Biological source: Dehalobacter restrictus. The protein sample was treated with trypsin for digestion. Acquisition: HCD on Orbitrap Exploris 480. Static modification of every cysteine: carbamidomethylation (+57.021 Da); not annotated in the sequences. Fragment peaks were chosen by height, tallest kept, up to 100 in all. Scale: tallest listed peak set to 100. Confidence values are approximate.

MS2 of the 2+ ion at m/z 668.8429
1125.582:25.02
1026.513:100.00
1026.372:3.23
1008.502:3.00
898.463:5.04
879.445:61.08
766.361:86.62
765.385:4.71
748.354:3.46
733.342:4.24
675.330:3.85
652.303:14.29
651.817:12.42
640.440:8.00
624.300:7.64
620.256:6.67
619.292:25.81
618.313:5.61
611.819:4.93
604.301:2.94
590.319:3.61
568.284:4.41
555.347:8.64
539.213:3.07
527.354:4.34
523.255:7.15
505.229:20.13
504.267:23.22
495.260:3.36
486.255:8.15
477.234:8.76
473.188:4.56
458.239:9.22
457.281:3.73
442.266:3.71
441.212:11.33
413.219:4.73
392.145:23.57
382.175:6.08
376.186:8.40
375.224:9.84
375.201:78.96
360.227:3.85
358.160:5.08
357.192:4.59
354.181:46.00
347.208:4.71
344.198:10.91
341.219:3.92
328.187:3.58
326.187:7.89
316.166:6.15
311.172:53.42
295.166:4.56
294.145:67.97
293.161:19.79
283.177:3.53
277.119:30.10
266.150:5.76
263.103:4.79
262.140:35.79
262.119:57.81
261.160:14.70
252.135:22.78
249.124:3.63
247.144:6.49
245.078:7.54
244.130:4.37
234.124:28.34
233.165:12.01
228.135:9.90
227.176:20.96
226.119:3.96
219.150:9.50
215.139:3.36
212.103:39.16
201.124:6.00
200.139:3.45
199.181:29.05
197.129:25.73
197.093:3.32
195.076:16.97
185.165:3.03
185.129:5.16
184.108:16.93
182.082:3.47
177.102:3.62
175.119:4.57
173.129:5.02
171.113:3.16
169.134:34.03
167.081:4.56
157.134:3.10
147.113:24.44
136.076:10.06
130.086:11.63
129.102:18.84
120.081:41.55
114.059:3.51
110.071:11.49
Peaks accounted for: 1026.513: y8 | 766.361: y6 | 294.145: b3-NH3 | 879.445: y7 | 311.172: b3 | 120.081: immonium F | 212.103: b2 | 262.140: y2 | 169.134: internal PV-CO | 619.292: y5 | 197.129: internal PV | 1125.582: y9 | 147.113: y1 | 392.145: internal FDE | 504.267: y4 | 505.229: internal LFDE | 293.161: b3-H2O | 129.102: y1-H2O | 195.076: b2-NH3 | 184.108: a2 | 261.160: internal FL | 233.165: internal FL-CO | 130.086: y1-NH3 | 441.212: b4-NH3 | 344.198: internal PVF | 375.224: y3 | 219.150: internal VF-CO | 458.239: b4 | 376.186: internal LFD | 486.255: y4-H2O | 245.078: internal DE | 523.255: internal FLFD | 247.144: internal VF | 358.160: internal DEI | 611.819: y10(2+) | 263.103: internal FD | 473.188: internal DEID | 244.130: y2-H2O | 360.227: internal VFL | 457.281: internal PVFL | 283.177: a3 | 748.354: y6-H2O | 1008.502: y8-H2O
Interpretation: NPVFLFDEIDK (confident)
PTMs: none; Monoisotopic mass: 1335.6711 Da; Precursor error: +0.1 ppm; Cleavages seen: 10 of 10; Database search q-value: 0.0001; Taxon: Dehalobacter restrictus; Neutral mass: 1335.671 Da